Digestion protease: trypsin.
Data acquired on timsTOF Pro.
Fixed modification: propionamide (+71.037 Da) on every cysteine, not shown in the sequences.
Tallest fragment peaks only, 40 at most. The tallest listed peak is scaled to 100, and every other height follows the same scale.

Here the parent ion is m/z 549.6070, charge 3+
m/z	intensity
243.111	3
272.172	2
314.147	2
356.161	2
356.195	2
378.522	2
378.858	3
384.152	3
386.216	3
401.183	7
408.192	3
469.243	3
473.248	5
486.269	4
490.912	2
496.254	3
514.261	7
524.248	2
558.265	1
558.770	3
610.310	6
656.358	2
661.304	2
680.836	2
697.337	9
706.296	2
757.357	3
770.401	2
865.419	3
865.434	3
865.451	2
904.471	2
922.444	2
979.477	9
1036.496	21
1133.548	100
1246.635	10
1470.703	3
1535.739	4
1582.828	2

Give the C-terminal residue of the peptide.
Arginine (R)

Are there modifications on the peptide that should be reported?
No, none.

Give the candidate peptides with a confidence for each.
#1 SAQNLPGGGPASHSNPR | 99%

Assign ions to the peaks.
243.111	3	int. QN
272.172	2	y_2
314.147	2	int. AQN
356.161	2	none
356.195	2	int. QNL
378.522	2	none
378.858	3	none
384.152	3	b_4-17
386.216	3	y_3
401.183	7	b_4
408.192	3	none
469.243	3	none
473.248	5	y_4
486.269	4	a_5
490.912	2	none
496.254	3	b_5-18
514.261	7	b_5
524.248	2	none
558.265	1	y_12-18^2
558.770	3	y_12-17^2
610.310	6	y_5
656.358	2	none
661.304	2	none
680.836	2	y_14^2
697.337	9	y_6
706.296	2	none
757.357	3	none
770.401	2	none
865.419	3	none
865.434	3	y_8
865.451	2	none
904.471	2	none
922.444	2	y_9
979.477	9	y_10
1036.496	21	y_11
1133.548	100	y_12
1246.635	10	y_13
1470.703	3	y_15-18
1535.739	4	none
1582.828	2	none

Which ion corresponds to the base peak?
m/z 1133.548 corresponds to y_12, i.e. the last 12 residues (PGGGPASHSNPR), charge 1+.

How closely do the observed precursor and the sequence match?
The calculated m/z comes out at 549.6046, for an error of +4.3 ppm.